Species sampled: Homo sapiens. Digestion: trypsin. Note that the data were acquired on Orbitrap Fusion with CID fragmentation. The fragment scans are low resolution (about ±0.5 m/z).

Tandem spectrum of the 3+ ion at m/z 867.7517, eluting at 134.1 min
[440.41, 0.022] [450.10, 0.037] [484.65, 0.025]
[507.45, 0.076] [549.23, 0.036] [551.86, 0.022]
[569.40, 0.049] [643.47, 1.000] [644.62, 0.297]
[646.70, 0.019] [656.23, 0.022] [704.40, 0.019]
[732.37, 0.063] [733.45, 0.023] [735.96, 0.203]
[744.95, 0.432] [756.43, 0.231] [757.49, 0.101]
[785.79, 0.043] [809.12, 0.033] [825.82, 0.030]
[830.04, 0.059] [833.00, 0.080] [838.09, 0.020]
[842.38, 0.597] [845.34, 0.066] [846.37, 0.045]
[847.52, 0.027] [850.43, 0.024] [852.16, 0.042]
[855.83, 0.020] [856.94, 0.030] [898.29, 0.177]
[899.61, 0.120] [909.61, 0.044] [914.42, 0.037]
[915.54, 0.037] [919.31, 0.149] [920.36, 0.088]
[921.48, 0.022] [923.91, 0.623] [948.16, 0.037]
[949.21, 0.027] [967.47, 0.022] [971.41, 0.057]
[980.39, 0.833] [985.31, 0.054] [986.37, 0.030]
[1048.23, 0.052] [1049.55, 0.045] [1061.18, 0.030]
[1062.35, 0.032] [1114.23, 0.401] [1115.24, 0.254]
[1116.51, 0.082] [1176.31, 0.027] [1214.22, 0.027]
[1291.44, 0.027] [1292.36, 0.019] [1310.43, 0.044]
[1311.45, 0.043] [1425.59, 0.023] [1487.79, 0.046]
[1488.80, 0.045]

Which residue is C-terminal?
R, that is, arginine.

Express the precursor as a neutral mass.
2600.233 Da, i.e. (m/z − 1.00728) × 3.

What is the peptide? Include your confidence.
[+229.1629]-YNPMYSEPVDQEYLPEELR (very strong)

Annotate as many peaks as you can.
y5 (643.47); y6 (756.43); y7 (919.31); y9 (1176.31); y10 (1291.44); y12 (1487.79); b5 (898.29); b6 (985.31); b7 (1114.23); b9 (1310.43); b10 (1425.59); b12++ (842.38); b13++ (923.91); b14++ (980.39); b12-H2O++ (833.00); y5 isotope (644.62); y6 isotope (757.49); y7 isotope (920.36); b6 isotope (986.37); b7 isotope (1115.24); y10 isotope (1292.36); b9 isotope (1311.45); y12 isotope (1488.80)